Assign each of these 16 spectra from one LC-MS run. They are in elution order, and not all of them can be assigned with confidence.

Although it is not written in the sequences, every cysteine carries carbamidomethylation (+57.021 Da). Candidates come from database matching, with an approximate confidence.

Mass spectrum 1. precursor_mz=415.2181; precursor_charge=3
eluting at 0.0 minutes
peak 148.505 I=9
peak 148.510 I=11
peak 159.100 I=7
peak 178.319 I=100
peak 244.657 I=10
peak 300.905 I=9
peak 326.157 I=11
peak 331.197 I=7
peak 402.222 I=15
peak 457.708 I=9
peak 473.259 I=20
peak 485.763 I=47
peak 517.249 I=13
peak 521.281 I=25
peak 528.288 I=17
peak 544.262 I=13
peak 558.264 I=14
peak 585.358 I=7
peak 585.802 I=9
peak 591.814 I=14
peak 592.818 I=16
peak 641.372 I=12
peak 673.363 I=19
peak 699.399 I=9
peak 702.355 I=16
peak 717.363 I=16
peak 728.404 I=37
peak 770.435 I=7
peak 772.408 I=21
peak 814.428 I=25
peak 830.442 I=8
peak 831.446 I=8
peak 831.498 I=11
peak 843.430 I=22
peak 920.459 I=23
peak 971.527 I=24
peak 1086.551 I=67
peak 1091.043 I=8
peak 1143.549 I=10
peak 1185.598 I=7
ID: GEARPLSDKDR (near certain, 99%)
Mods: none; Monoisotopic mass: 1242.6317 Da
Annotation: c10 (1086.55); z8++ (485.76); c7 (728.40); z9++ (521.28); c9 (971.53); c8 (843.43); c5 (528.29); z6 (717.36); z3 (402.22); z4 (517.25); c6 (641.37); z10++ (585.80); y7 (830.44); z1 (159.10)

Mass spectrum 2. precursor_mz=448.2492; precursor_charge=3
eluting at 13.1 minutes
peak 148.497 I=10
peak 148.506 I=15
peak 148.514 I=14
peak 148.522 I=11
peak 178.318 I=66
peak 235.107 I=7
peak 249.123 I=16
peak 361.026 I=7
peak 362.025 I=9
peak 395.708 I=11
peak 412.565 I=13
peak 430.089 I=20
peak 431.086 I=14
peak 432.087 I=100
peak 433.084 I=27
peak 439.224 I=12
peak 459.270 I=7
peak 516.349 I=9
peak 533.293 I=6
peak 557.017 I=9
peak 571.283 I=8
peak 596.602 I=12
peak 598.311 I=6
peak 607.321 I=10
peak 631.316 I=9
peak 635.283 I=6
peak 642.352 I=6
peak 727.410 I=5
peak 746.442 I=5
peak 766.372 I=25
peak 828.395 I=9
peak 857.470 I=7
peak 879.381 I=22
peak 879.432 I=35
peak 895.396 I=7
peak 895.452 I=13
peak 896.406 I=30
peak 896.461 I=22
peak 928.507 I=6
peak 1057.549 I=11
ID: LSIKGEPDAERK (very likely, 90%)
Mods: none; Monoisotopic mass: 1341.7252 Da
Annotation: c10 (1057.55); z7 (828.40); c5 (516.35); c8 (857.47); c9 (928.51)

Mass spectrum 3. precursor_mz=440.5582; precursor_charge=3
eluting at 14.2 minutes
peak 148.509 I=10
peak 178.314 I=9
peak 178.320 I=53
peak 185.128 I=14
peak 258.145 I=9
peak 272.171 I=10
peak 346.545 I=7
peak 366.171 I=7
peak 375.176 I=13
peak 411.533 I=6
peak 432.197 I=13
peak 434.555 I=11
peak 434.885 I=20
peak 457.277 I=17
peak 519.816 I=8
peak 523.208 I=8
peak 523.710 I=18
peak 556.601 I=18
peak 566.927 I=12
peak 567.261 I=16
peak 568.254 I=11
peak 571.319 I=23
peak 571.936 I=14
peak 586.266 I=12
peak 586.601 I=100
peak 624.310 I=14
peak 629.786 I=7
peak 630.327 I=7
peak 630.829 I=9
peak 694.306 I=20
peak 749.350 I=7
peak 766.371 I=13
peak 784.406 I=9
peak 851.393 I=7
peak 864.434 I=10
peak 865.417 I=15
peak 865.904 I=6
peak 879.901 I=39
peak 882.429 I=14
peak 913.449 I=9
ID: DKFETQNPNVK (very likely, 90%)
Mods: none; Monoisotopic mass: 1318.6517 Da
Annotation: y5 (571.32); p-NH3+++ (434.89); y4 (457.28); b6++ (375.18); b7++ (432.20); c6 (766.37); p-H2O+++ (434.56); z7 (784.41); z8 (913.45); b6-H2O++ (366.17); b6 (749.35)

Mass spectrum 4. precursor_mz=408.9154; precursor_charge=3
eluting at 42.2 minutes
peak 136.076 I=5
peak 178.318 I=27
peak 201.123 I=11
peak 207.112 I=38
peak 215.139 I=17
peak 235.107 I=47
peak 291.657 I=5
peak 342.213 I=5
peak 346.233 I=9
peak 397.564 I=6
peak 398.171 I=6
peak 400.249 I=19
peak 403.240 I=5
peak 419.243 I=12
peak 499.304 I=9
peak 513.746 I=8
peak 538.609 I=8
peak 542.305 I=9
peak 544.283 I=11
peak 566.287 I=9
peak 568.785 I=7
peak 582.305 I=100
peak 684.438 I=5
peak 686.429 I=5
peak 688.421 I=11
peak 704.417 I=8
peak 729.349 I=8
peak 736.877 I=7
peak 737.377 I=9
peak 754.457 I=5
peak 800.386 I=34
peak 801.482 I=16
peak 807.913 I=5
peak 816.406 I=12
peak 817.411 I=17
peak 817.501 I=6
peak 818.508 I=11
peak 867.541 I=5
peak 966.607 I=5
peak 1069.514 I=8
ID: NINLVIKPGEK (very likely, 90%)
Mods: none; Monoisotopic mass: 1223.7238 Da
Annotation: z5 (542.31); y9++ (499.30); c6 (684.44); z7 (754.46); c9 (966.61); z8 (867.54); p-NH3+++ (403.24)

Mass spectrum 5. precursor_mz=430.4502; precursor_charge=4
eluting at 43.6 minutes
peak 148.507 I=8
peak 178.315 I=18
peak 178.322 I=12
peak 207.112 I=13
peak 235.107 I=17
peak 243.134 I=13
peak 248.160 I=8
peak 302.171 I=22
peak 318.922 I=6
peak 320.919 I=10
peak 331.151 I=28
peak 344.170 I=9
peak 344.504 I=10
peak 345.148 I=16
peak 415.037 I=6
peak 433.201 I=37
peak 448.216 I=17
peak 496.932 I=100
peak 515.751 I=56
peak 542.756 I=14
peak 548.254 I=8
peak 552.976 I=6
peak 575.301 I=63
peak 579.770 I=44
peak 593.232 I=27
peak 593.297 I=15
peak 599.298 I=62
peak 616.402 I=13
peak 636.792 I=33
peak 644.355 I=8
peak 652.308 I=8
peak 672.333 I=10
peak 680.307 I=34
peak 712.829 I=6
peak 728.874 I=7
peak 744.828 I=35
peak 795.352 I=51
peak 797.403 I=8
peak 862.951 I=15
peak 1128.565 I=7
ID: FMHCLPAFHNSETK (near certain, 99%)
Mods: only the fixed ones; Monoisotopic mass: 1717.7705 Da
Annotation: y9++ (515.75); c13++ (795.35); c9++ (579.77); c3 (433.20); c12++ (744.83); c11++ (680.31); c10++ (636.79); c4 (593.23); z4 (448.22); b5++ (345.15); y9+++ isotope (344.50); y9+++ (344.17); y11++ (652.31); y2 (248.16); z10+H (1128.57); z12++ (712.83)

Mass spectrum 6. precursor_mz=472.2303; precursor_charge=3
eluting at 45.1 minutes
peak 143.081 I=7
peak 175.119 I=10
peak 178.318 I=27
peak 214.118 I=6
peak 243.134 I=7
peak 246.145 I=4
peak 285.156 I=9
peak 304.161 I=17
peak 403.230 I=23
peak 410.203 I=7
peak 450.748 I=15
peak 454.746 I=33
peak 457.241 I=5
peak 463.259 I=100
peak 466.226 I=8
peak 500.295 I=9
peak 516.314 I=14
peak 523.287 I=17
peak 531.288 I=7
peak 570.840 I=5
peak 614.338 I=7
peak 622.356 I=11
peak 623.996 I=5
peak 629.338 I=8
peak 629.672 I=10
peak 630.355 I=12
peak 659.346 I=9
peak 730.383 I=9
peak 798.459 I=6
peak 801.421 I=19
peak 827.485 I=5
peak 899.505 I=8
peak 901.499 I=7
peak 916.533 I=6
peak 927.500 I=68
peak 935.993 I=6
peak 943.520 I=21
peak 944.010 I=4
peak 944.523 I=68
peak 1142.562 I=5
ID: QACHDLSLLSDR (toss-up, 55%)
Annotation: y8-H2O++ (450.75); y1 (175.12); p-H2O+++ (466.23); c10 (1142.56)

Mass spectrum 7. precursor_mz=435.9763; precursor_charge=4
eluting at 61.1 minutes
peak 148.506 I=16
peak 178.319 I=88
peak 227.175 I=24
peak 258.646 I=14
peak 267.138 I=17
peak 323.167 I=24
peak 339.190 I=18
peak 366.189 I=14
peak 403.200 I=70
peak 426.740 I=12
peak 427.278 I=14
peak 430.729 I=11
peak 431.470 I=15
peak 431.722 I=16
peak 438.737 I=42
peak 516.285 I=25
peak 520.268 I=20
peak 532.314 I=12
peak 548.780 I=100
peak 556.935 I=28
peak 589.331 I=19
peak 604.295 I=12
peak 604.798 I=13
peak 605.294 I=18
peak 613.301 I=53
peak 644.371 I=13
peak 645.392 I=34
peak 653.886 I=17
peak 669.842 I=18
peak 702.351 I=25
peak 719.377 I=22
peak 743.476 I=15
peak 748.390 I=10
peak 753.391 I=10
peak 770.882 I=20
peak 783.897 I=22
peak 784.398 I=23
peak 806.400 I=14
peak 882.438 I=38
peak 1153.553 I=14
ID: TGMILEGYGVDHLHAK (near certain, 99%)
Mods: none; Monoisotopic mass: 1739.8665 Da
Annotation: y10++ (548.78); b4 (403.20); y11++ (613.30); y8++ (438.74); c8 (882.44); b5 (516.29); b7 (702.35); internal-IL (227.18); z14++ isotope (784.40); c7 (719.38); z14++ (783.90); c14++ (770.88); y9++ (520.27); z5 (589.33); y12++ (669.84); z11++ (605.29); z3 (339.19); p-H2O++++ isotope (431.72); p-H2O++++ (431.47); c11 (1153.55); y10+++ (366.19); c15++ (806.40); y11-H2O++ isotope (604.80); y11-H2O++ (604.30); z8++ (430.73)

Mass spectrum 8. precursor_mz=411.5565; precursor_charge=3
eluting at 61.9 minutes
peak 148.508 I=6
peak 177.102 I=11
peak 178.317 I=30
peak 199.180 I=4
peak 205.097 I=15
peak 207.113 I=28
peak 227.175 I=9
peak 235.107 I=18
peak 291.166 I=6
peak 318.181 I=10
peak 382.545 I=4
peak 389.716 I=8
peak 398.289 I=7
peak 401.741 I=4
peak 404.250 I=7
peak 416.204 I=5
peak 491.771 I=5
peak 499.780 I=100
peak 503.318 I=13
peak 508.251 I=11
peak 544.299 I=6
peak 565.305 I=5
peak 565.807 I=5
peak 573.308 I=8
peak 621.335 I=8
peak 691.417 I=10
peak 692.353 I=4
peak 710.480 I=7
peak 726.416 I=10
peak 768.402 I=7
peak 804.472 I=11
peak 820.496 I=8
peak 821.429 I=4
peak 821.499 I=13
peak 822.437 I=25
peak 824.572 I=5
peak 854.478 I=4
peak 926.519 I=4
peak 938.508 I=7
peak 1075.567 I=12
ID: SFGAQIFIGHR (near certain, 99%)
Mods: none; Monoisotopic mass: 1231.6462 Da
Annotation: y9++ (499.78); a2 (207.11); b2 (235.11); internal-FG (205.10); c10 (1075.57); internal-FG-CO (177.10); c5 (508.25); internal-FIG (318.18); z6 (726.42); y10++ (573.31); c6 (621.34); c7 (768.40); c9 (938.51); z10++ isotope (565.81); z9++ (491.77); z10++ (565.31); y10+++ (382.55); z7 (854.48); z8+H (926.52)

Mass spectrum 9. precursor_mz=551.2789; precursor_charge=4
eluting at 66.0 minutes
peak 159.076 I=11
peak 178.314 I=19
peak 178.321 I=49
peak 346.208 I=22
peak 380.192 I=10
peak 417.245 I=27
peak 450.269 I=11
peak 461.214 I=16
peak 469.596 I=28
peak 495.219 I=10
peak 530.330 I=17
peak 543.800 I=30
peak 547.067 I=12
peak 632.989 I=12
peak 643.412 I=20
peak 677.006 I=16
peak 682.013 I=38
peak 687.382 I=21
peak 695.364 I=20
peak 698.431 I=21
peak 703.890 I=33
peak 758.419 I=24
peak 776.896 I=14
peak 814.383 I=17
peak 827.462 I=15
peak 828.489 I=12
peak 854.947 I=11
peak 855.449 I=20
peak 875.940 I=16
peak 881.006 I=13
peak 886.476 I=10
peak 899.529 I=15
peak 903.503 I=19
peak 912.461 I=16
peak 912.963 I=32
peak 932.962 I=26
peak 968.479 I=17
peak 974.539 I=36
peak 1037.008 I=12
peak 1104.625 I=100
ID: SAFGDRYSPLAQITPENAHK (near certain, 99%)
Mods: none; Monoisotopic mass: 2201.0865 Da
Annotation: y18+++ (682.01); z16++ isotope (912.96); c17++ (932.96); z15++ isotope (855.45); z13++ (695.36); c7 (814.38); c18++ (968.48); z16++ (912.46); c16++ (875.94); z14++ (776.90); c19++ (1037.01); y17+++ (632.99); b2 (159.08); z15++ (854.95); c4 (380.19); c5 (495.22)

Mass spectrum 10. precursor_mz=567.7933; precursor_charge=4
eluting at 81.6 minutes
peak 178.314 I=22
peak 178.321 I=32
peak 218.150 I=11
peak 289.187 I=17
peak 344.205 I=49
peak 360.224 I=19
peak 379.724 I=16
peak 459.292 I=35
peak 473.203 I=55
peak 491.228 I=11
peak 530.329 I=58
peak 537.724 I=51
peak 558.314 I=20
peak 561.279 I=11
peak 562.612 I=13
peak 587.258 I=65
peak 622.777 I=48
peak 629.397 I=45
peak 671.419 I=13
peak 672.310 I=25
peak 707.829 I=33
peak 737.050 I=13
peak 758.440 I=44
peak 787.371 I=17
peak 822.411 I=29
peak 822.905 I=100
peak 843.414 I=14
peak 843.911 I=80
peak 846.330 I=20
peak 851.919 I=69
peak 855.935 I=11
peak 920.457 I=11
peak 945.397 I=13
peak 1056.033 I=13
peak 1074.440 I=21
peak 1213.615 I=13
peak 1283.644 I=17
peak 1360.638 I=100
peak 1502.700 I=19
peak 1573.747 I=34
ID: DLNELLHSADVDKDKEALSR (toss-up, 60%)
Annotation: z6++ (344.21); z3+H (360.22); c19++ (1056.03); c16++ (920.46); c15++ (855.94)

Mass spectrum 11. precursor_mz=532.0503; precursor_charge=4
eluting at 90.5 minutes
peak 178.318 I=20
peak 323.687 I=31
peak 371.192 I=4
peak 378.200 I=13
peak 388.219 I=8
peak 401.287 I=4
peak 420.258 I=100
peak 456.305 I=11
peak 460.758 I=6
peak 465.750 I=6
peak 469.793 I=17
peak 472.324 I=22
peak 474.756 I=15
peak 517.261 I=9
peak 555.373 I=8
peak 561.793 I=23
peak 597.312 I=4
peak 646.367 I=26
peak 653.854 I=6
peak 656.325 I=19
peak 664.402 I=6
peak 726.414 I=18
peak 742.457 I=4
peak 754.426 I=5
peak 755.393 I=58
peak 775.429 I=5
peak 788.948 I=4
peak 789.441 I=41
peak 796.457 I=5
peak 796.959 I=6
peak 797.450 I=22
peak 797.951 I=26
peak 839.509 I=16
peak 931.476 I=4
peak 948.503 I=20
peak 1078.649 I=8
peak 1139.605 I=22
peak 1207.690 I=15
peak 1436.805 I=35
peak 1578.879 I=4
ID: TKNNQLNYLDGGHLALLIK (toss-up, 45%)
Annotation: y17++ (948.50)

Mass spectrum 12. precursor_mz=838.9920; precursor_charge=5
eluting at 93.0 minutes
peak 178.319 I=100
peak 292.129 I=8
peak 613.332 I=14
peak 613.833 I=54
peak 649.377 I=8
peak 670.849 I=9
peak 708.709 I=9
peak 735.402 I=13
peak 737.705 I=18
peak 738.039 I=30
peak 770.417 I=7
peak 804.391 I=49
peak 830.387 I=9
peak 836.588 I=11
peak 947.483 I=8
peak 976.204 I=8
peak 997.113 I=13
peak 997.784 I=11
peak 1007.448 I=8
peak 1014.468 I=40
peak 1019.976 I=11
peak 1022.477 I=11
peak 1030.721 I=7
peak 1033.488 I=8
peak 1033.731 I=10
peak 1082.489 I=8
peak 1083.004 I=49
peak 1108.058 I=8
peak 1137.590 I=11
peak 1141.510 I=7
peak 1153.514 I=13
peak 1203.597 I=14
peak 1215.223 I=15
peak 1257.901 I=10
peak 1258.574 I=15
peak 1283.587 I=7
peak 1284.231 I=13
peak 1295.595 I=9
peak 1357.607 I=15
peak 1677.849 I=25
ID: YQLEAIDPQAGEPFNAEHHQAMAM[+15.9949]QESHDLEPNSVIK (toss-up, 40%); alternatively YQLEAIDPQAGEPFNAEHHQAM[+15.9949]AMQESHDLEPNSVIK (long shot, 15%)
The fragments leave the site open.
Annotation (first sequence): c19++ (1083.00); c18++ (1014.47); c11 (1203.60); z26+++ (997.11); c6 (735.40); y18++ (1022.48); b2 (292.13); c8 (947.48); z29+++ (1082.49); z7 (770.42); c30+++ (1141.51); c23++ (1283.59)

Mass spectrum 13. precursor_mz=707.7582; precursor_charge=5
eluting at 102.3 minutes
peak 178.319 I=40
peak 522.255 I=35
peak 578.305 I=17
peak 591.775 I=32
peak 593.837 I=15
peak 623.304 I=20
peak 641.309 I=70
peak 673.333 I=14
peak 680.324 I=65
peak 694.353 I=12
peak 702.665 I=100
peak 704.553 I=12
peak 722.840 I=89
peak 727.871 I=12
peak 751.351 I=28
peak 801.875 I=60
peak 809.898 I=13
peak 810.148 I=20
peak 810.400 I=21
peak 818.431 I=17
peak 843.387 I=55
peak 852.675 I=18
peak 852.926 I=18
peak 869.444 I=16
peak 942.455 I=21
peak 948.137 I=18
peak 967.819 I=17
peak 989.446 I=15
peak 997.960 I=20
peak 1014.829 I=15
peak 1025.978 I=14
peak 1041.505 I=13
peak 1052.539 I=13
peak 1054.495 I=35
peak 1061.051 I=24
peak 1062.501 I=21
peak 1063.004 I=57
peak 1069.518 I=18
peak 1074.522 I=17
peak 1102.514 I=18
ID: GAAVMVCSHLGRPTEGEFSAENSLKPVAEYLSK (very likely, 90%)
Mods: only the fixed ones; Monoisotopic mass: 3533.7283 Da
Annotation: c10++ (522.26); b27+++ (942.46); c27+++ (948.14); c21++ (1102.51); y15++ (818.43); z24+++ (869.44); c29+++ (1014.83); z19++ (1041.51); c14++ (727.87); z6 (694.35)

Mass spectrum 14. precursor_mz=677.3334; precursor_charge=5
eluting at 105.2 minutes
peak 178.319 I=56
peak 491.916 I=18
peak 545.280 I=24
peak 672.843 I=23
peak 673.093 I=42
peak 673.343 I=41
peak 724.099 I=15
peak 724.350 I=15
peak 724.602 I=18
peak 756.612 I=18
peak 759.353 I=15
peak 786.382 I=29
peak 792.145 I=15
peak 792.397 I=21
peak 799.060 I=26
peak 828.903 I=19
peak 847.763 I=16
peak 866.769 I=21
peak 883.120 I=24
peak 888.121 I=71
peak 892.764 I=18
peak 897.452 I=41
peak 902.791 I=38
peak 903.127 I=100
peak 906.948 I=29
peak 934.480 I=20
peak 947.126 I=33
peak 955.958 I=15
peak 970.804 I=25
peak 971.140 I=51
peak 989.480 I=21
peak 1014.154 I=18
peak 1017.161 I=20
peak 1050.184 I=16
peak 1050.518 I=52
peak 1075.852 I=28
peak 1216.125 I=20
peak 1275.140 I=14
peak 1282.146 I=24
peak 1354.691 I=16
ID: SMVEWHGIPYYHVPVNPQDKEPAFAEVSR (very likely, 90%)
Mods: none; Monoisotopic mass: 3381.6241 Da
Annotation: z27+++ isotope (1050.52); c25+++ isotope (971.14); c24+++ (947.13); c15++ (906.95); z14++ (786.38); c28+++ (1075.85); c20+++ (799.06); c25+++ (970.80); z5 (545.28); z9 (989.48); z26+++ (1017.16); y13+++ (491.92); z27+++ (1050.18); c12++ (759.35)

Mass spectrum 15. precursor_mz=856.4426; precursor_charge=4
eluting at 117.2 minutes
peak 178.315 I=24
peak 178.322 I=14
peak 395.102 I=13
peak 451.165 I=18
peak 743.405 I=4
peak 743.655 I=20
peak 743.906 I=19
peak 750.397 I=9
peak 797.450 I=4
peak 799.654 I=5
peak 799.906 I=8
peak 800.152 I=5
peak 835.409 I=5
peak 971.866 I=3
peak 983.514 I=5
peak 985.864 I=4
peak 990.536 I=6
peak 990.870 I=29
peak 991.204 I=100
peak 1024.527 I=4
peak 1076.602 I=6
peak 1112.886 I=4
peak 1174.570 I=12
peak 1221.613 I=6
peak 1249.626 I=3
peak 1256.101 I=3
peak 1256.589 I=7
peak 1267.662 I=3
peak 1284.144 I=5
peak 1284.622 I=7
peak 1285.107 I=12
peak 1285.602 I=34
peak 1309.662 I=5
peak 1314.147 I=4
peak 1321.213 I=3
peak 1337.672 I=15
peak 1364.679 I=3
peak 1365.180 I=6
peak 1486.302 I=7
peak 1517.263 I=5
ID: AGVPVTPGTEGNVADIHEALTEGDRIGYPVM[+15.9949]LK (very likely, 90%)
Mods: oxidation on M31; Monoisotopic mass: 3421.7188 Da
Annotation: c27++ (1337.67); c24++ (1174.57); z6 (750.40); y30++++ isotope (799.91); z25++ isotope (1365.18); z9 (1076.60); y30++++ 2nd isotope (800.15); c25+++ (835.41); c11 (983.51); c30++ (1517.26); y30++++ (799.65); z24++ (1314.15); c9 (797.45); c14 (1267.66); z25++ (1364.68); z23++ (1249.63)

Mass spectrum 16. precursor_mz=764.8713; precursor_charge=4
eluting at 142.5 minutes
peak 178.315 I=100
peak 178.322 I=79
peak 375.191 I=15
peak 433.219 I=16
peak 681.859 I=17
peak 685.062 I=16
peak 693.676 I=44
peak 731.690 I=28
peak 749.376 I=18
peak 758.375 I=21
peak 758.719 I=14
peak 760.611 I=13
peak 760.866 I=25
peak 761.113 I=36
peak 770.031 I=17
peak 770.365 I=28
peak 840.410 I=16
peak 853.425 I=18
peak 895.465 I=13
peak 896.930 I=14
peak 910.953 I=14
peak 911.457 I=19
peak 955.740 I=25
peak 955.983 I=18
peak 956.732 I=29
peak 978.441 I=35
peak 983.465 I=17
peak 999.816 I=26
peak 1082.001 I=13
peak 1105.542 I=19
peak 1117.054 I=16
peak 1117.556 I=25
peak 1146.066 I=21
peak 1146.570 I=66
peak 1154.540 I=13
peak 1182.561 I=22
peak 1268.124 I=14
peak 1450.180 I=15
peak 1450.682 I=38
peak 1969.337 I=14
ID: TKFDWLSRDPVEVDNYINDPLCGFR (very likely, 90%)
Mods: only the fixed ones; Monoisotopic mass: 3055.4498 Da
Annotation: b17+++ (693.68); c24++ isotope (1450.68); p-NH3++++ 2nd isotope (761.11); y8 (978.44); b19+++ isotope (770.37); b18+++ (731.69); p-NH3++++ isotope (760.87); c18++ (1105.54); y6 (749.38); c14++ (853.43); b19+++ (770.03); b16++ (983.47); c11++ (681.86); y6++ (375.19); c24++ (1450.18); c21++ (1268.12); z18++ (1082.00); c7 (895.47); p-NH3++++ (760.61); b19++ (1154.54)

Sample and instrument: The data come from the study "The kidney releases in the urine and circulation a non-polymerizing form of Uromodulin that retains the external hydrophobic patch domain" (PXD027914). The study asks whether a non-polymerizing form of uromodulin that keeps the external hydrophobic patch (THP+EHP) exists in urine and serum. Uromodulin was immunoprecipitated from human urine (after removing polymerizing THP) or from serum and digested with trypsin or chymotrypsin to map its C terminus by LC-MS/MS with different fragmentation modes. Recorded for this sample: organism: Homo sapiens; method: Orbitrap Fusion Lumos, trypsin digest, EThcD. Digestion enzyme: trypsin. Precursors were fragmented using EThcD.